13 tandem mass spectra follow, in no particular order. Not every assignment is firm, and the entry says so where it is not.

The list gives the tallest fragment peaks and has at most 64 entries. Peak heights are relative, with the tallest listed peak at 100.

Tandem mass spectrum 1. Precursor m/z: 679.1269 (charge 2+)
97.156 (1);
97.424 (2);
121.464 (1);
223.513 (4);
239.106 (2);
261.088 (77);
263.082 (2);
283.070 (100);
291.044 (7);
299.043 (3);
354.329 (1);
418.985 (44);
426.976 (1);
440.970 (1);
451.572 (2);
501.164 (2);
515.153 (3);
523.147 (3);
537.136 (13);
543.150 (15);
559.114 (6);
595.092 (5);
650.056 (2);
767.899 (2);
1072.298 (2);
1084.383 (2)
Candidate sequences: unknown

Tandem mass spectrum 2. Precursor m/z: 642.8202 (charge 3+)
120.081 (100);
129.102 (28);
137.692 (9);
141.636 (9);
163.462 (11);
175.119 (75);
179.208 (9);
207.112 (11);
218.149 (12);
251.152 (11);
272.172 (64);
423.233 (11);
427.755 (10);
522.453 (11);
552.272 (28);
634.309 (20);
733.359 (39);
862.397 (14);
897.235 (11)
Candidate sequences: no peptide assigned

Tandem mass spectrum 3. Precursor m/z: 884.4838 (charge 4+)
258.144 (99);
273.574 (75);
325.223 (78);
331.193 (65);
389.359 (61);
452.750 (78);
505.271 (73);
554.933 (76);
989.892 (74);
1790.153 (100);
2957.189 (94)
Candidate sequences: {"VGTIGAAVATDLVDRVITIGTAIGSHADVLSKEER": 0.60}
Fragment ions: b3 = 258.14

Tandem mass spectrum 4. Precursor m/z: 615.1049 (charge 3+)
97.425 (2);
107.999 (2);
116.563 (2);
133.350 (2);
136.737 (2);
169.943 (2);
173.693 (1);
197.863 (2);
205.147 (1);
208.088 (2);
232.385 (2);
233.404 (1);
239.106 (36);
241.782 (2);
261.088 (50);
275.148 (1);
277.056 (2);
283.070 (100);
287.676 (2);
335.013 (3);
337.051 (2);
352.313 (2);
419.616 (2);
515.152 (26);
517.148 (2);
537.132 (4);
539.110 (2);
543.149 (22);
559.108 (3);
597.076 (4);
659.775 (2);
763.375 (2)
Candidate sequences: not identified

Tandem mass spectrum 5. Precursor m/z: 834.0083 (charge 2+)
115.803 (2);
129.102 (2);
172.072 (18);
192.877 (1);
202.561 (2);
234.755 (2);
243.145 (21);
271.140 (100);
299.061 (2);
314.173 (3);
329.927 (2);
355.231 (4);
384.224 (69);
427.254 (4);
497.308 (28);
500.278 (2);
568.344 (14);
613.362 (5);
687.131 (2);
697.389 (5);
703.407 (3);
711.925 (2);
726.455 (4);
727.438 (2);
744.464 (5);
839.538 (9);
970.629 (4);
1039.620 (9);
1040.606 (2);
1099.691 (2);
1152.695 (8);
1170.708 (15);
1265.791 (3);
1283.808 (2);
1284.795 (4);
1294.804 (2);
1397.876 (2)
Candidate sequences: no confident match

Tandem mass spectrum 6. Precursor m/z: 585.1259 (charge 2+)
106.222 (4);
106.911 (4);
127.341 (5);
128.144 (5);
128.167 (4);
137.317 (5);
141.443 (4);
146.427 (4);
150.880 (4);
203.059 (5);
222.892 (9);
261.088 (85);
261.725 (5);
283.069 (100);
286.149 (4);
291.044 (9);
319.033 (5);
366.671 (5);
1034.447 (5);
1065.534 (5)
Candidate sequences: unknown

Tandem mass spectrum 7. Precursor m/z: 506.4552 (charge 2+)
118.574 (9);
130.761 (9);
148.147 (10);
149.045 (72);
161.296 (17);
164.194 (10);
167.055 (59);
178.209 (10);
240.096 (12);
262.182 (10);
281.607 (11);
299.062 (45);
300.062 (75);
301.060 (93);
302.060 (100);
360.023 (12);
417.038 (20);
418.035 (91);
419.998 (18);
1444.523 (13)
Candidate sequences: unknown

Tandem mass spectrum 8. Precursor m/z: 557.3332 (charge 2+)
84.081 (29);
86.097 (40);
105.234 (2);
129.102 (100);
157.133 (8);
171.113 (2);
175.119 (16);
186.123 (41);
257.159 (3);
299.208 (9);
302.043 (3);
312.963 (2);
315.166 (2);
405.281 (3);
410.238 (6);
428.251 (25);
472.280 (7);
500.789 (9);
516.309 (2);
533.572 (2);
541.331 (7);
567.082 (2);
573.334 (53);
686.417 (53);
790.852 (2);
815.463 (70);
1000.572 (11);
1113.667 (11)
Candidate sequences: {"LGKELGELVR": 0.98}
Modifications: none
Bonds covered: 7 of 9
Protein: Glutamyl-tRNA(Gln) amidotransferase subunit E (gatE, A0A060HG15)
Fragment ions: imm K-NH3 = 84.08; imm L/I = 86.10; b2 = 171.11; y1 = 175.12; int. GK = 186.12; y2-NH3 = 257.16; b3 = 299.21; int. GKE = 315.17; b4-H2O = 410.24; b4 = 428.25; y8++ = 472.28; y9++ = 500.79; y4 = 516.31; b5 = 541.33; y5 = 573.33; y6 = 686.42; y7 = 815.46; y9 = 1000.57

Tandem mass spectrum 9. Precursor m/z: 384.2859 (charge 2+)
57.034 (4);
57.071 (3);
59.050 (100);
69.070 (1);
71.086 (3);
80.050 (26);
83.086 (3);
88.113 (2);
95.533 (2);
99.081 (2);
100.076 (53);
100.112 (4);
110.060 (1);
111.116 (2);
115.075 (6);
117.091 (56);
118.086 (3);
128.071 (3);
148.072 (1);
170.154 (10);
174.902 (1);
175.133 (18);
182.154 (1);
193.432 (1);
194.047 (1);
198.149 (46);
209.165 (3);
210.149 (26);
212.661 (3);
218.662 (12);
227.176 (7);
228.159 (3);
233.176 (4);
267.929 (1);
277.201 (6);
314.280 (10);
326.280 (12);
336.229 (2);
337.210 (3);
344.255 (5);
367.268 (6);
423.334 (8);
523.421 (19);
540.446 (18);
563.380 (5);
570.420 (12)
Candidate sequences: no confident match

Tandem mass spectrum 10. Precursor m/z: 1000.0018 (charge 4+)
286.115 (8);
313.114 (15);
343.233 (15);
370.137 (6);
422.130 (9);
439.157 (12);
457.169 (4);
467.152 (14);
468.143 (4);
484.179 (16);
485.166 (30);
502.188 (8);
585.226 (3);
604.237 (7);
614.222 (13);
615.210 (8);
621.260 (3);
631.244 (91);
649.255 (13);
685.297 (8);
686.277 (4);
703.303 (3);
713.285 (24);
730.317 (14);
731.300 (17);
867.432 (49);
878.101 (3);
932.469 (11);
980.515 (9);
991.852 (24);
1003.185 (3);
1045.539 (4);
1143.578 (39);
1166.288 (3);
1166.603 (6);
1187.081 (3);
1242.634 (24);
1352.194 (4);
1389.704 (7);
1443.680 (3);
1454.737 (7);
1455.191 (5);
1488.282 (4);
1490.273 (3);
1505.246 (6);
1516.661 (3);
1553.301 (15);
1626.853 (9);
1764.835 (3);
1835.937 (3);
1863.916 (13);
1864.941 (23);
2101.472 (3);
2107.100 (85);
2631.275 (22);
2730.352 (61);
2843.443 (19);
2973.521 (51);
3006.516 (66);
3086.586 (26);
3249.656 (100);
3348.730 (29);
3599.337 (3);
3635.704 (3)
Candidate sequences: {"ESNGNFVYLPTVSRPNDPGSEGWTGHTGRVESLLVPK": 0.60}
Fragment ions: int. NGN = 286.12; b3-H2O = 313.11; y3 = 343.23; b4-H2O = 370.14; b5-H2O = 484.18; b5-NH3 = 485.17; b5 = 502.19; a6 = 621.26; b6-H2O = 631.24; b6 = 649.26; b7-H2O = 730.32; b7-NH3 = 731.30; y28+++ = 991.85; y20-NH3++ = 1045.54; y20 = 2107.10; y28 = 2973.52; y29 = 3086.59; y30 = 3249.66; y31 = 3348.73

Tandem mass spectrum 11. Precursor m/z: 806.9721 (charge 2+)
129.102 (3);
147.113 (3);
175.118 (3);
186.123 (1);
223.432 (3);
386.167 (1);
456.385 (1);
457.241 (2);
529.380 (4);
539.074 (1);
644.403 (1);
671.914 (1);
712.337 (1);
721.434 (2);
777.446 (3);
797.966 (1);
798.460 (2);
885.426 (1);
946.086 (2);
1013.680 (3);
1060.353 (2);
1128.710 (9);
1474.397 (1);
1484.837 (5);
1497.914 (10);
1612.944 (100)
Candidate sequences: not identified

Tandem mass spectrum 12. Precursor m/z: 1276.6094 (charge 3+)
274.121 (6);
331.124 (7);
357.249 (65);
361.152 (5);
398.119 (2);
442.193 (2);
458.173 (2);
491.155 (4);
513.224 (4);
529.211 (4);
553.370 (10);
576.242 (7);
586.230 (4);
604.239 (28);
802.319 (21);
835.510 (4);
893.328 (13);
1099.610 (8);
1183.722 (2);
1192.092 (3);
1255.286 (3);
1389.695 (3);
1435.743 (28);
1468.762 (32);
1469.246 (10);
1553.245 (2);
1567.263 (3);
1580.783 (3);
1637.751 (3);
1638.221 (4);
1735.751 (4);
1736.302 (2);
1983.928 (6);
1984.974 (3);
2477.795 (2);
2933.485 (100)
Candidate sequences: unidentified

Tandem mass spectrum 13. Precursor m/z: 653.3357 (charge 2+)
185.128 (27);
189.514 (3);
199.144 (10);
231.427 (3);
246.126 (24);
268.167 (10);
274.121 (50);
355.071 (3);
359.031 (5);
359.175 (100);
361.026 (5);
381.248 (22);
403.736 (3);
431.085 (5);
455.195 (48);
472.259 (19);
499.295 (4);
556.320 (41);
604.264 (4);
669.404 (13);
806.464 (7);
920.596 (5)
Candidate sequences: no confident match

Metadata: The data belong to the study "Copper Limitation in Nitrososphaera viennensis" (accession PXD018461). Sampled organism(s): Nitrososphaera viennensis EN76. Proteins were proteolysed with trypsin. The experiment used Q Exactive Plus as its mass spectrometer. The software merged each recognised isotope cluster into one peak at charge 1.